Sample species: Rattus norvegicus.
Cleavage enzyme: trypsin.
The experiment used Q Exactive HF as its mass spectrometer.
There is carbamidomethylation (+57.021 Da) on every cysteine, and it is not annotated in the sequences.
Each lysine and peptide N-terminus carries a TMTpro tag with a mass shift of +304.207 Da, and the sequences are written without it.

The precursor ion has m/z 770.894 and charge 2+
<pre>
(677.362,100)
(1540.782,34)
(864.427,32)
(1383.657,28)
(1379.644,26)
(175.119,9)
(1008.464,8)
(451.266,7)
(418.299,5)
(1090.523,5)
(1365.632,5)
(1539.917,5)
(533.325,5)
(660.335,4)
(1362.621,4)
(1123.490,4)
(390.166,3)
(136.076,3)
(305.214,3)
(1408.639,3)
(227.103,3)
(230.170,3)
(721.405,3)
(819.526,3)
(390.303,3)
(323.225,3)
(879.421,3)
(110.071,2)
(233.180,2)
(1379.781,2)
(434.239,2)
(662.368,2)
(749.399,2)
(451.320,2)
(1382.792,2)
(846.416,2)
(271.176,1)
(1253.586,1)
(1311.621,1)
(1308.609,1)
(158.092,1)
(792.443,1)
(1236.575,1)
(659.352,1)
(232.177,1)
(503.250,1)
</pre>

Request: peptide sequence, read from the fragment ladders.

The 2+ precursor ion, m/z 770.894, has neutral mass 1539.773 Da.

y series from the C-terminal end, starting value H2O + H+ (19.018):
y1 175.119: +156.101 = R
y3 451.266: +276.147 = a gap that may be L/I + Y (this step gives no order)
y5 677.362: +226.096 = a gap that may be E + P (this step gives no order)
y7 879.421: +202.059 = a gap that may be A + M, or D + S (this step gives no order)
y8 1008.464: +129.043 = E
y9 1123.490: +115.026 = possibly D
From the final y ion to the whole peptide (MH+): 417.29 = L/I with the terminal +304.21

From a start of one proton (1.007), the b ions read from the N-terminal end:
b1 418.299: +417.292 = L/I with the terminal +304.21
b2 533.325: +115.026 = possibly D
b3 662.368: +129.043 = E
b4 749.399: +87.031 = S
b5 864.427: +115.028 = D
b7 1090.523: +226.096 = a gap that may be E + P (this step gives no order)
b8 1253.586: +163.063 = Y
What is left from the last b ion to MH+ less water: 269.18 = a gap that may be L/I + R (this step gives no order)

b 1253.586 plus y 175.119 differs from the neutral mass plus two protons by 113.08 = L/I

What the steps support is L(115.026 Da)ESD(226.096 Da)YLR; they leave the rest open. L is written for L/I.

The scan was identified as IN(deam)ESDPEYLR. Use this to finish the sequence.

The gap of 115.026 is N(deam), calculated 115.027.
The gap of 226.096 is PE, calculated 226.095.
Total: 1539.774 Da calculated, 1539.773 Da from the precursor.

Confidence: 99%
Peak assignments: y(1) at 175.12, y(3) at 451.27, y(5) at 677.36, y(7) at 879.42, y(8) at 1008.46, y(9) at 1123.49, b(1) at 418.30, b(2) at 533.33, b(3) at 662.37, b(4) at 749.40, b(5) at 864.43, b(7) at 1090.52, b(8) at 1253.59, y(1)-17 at 158.09, y(2)-17 at 271.18, y(3)-17 at 434.24, y(5)-18 at 659.35, y(5)-17 at 660.34, b(5)-18 at 846.42, a(1) at 390.30, a(4) at 721.41, parent at 1540.78, internal-PE at 227.10, internal-PEY at 390.17, internal-PEYL at 503.25, imm. Y at 136.08, whole tag at 305.21